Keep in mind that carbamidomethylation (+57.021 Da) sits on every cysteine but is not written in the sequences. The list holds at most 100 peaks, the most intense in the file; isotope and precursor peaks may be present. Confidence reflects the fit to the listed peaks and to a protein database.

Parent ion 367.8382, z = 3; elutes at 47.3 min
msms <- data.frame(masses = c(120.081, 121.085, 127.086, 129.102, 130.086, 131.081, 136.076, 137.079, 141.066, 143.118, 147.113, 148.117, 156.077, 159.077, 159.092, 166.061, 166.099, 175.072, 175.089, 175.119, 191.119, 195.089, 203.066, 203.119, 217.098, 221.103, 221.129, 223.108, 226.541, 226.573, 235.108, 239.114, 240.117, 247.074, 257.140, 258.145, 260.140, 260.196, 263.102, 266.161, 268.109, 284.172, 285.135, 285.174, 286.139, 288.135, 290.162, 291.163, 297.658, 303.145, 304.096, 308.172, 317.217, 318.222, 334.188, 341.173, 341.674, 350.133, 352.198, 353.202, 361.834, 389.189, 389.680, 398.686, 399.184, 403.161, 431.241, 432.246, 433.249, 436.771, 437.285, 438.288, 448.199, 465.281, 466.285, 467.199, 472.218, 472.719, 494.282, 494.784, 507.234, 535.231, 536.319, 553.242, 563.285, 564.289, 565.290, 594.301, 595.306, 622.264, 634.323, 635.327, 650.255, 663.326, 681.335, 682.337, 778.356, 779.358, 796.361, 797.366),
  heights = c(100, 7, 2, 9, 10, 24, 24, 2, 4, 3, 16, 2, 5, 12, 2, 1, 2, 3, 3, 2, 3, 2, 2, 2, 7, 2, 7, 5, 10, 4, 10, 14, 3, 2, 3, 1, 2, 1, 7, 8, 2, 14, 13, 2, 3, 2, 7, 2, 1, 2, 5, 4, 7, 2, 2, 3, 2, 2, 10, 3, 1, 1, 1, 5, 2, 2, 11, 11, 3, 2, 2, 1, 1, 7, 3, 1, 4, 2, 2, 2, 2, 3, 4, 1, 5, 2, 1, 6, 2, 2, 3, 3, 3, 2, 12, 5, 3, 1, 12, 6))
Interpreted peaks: 147.113 = y1 +K, 284.172 = y2 +H, 431.241 = y3 +F, 594.301 = y4 +Y, 297.658 = y4++, 681.335 = y5 +S, 341.173 = y5++, 796.361 = y6 +D, 398.686 = y6++, 472.218 = y7++ +F, 159.077 = b2 +GT, 129.102 = y1-H2O, 130.086 = y1-NH3, 266.161 = y2-H2O, 663.326 = y5-H2O, 778.356 = y6-H2O, 389.680 = y6-H2O++, 141.066 = b2-H2O, 288.135 = b3-H2O, 403.161 = b4-H2O, 131.081 = a2, 361.834 = precursor-H2O+++, 175.072 = internal-DS-CO, 203.066 = internal-DS, 235.108 = internal-FD-CO, 257.140 = internal-FH-CO, 263.102 = internal-FD, 285.135 = internal-FH, 350.133 = internal-FDS, 448.199 = internal-YFH, 535.231 = internal-SYFH, 120.081 = Imm-F, 136.076 = Imm-Y, 121.085 = Imm-F iso1, 137.079 = Imm-Y iso1, 148.117 = y1 iso1, 258.145 = internal-FH-CO iso1, 285.174 = y2 iso1, 286.139 = internal-FH iso1, 341.674 = y5++ iso1, 399.184 = y6++ iso1, 472.719 = y7++ iso1, 595.306 = y4 iso1, 682.337 = y5 iso1, 779.358 = y6-H2O iso1, 797.366 = y6 iso1
Assignment: GTFDSYFHK - 99%
Bond coverage: 7 of 8
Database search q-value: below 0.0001
Neutral mass: 1100.493 Da
Specificity: one end was not made by the enzyme

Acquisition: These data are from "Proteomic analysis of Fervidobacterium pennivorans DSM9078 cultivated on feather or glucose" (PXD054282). The sample originates from Fervidobacterium pennivorans DSM 9078. Conditions of this sample: strain: DSM 9078; genome: CP003260. Enzymatic digestion was performed using trypsin. The data come from Orbitrap Exploris 480.